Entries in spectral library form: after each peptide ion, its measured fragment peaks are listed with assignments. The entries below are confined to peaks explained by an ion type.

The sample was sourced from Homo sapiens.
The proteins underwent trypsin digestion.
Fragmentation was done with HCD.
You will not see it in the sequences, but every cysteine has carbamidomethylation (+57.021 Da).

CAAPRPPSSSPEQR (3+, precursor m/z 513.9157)
654.8358 | 100 y12 2+
619.3174 | 82 y11 2+
690.3540 | 52 y13 2+
204.0799 | 48 a2
232.0748 | 27 b2
133.0429 | 23 a1
984.4735 | 22 y9
303.1772 | 19 y2
303.1119 | 17 b3
529.2717 | 12 y4
175.1187 | 10 y1
507.9112 | 10 parent-H2O 3+
254.1610 | 10 internal PR
492.7402 | 9 y9 2+
265.1401 | 8 y4 2+
570.7911 | 5 y10 2+
703.3372 | 5 y6
325.1981 | 4 internal APR
887.4230 | 3 y8
790.3669 | 3 y7
432.2196 | 2 y3
1011.4653 | 1 b10
967.4463 | 1 y9-NH3
444.2132 | 1 y8 2+
907.4065 | 1 b9-NH3
How sure: 99%

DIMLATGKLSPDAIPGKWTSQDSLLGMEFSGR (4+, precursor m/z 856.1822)
783.3446 | 100 y7
998.9833 | 41 y18 2+ iso1
201.1232 | 37 a2
896.4286 | 37 y8
229.1181 | 30 b2
360.1586 | 26 b3
998.4827 | 25 y18 2+
595.2829 | 22 y5
466.2404 | 19 y4
726.3231 | 18 y6
1313.6775 | 14 b13
199.1803 | 13 internal LL-CO
1030.5602 | 12 b10
283.1761 | 10 internal PGK
284.1236 | 10 internal PDA
473.2427 | 9 b4
120.0806 | 9 Imm-F
175.1187 | 8 y1
232.1404 | 8 y2
319.1721 | 8 y3
657.3403 | 7 b13 2+
1096.5459 | 7 y10
227.1751 | 7 internal LL
544.2803 | 7 b5
186.1234 | 5 internal GK
1009.5132 | 5 y9
1211.5663 | 5 y11
469.2552 | 5 internal PGKW
1527.7115 | 5 y14
1714.7939 | 4 y15 iso1
570.3036 | 4 internal PGKWT
448.7180 | 3 y8 2+
397.2083 | 3 internal PDAI
1713.7958 | 3 y15
645.3260 | 3 b6
1409.7590 | 3 b14-H2O iso1
1408.7557 | 3 b14-H2O
How sure: 99%

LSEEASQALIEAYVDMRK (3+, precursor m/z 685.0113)
136.0755 | 100 Imm-Y
1011.4916 | 65 y8
1124.5743 | 46 y9
129.1021 | 38 y1-H2O
173.1281 | 37 a2
882.4490 | 36 y7
201.1230 | 35 b2
434.2535 | 33 y3
811.4109 | 28 y6
1237.6615 | 28 y10
287.1345 | 23 internal ASQ
1308.6984 | 22 y11
312.1549 | 15 b3-H2O
549.2810 | 14 y4
346.1235 | 10 internal SEE
993.4763 | 7 y8-H2O
562.7899 | 6 y9 2+
1523.7823 | 6 y13
1436.7532 | 4 y12
How sure: 99%

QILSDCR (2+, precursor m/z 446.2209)
335.1490 | 100 y2
650.2925 | 94 y5
537.2076 | 70 y4
214.1546 | 37 a2
175.1186 | 30 y1
437.2149 | 29 parent-H2O 2+
224.1390 | 21 b2-H2O
450.1758 | 14 y3
539.2812 | 11 b5-H2O
318.1224 | 8 y2-NH3
242.1494 | 7 b2
437.7111 | 5 parent-NH3 2+
632.2825 | 5 y5-H2O
520.1825 | 3 y4-NH3
519.1982 | 3 y4-H2O
633.2659 | 3 y5-NH3
How sure: 99%

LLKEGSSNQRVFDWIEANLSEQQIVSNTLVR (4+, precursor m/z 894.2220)
788.4623 | 100 y7
689.3939 | 65 y6
901.5468 | 50 y8
1045.0308 | 45 b18 2+ iso1
952.4913 | 29 b16 2+ iso1
1029.6062 | 29 y9
175.1189 | 26 y1
1044.5297 | 25 b18 2+
887.9700 | 23 b15 2+ iso1
831.4278 | 23 b14 2+ iso1
1101.5792 | 20 b19 2+ iso1
830.9261 | 18 b14 2+
951.9894 | 18 b16 2+
887.4683 | 17 b15 2+
240.0980 | 16 internal EQ-H2O
602.3624 | 15 y5
1157.6659 | 12 y10
120.0807 | 11 Imm-F
257.1246 | 11 internal QQ
199.1805 | 11 a2
738.3875 | 11 b13 2+ iso1
737.8857 | 11 b13 2+
1101.0717 | 10 b19 2+
217.0819 | 10 internal SE
1136.0824 | 9 b20-NH3 2+
1373.7388 | 8 y12
159.0917 | 8 Imm-W
274.1873 | 8 y2
1200.6033 | 8 b21-NH3 2+
488.3197 | 7 y4
1286.7106 | 6 y11
484.3132 | 6 b4
570.3298 | 6 y10-H2O 2+
1474.7672 | 6 b13
258.1088 | 6 internal EQ
345.1404 | 5 internal SEQ
227.1753 | 5 b2
387.2711 | 5 y3
315.1299 | 5 internal EAN
506.3007 | 4 y9-H2O 2+
368.1570 | 4 internal EQQ-H2O
473.1992 | 3 internal SEQQ
428.2143 | 3 internal IEAN
386.1677 | 3 internal EQQ
How sure: 99%

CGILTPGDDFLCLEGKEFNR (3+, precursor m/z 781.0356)
898.9169 | 100 y15 2+
331.1435 | 86 b3
120.0807 | 66 Imm-F
218.0594 | 63 b2
1152.5466 | 36 y9
949.9402 | 29 y16 2+ iso1
303.1486 | 28 a3
750.3885 | 27 y6
879.4314 | 24 y7
385.1355 | 21 internal PGDD
992.5187 | 20 y8
949.4395 | 20 y16 2+
1265.6326 | 20 y10
215.1391 | 18 internal LT
890.4078 | 13 y15-NH3 2+
1412.7034 | 10 y11
436.2287 | 10 y3
532.2040 | 9 internal PGDDF
565.2675 | 8 y4
444.2283 | 6 b4
693.3658 | 5 y5
1796.8378 | 4 y15
How sure: 99%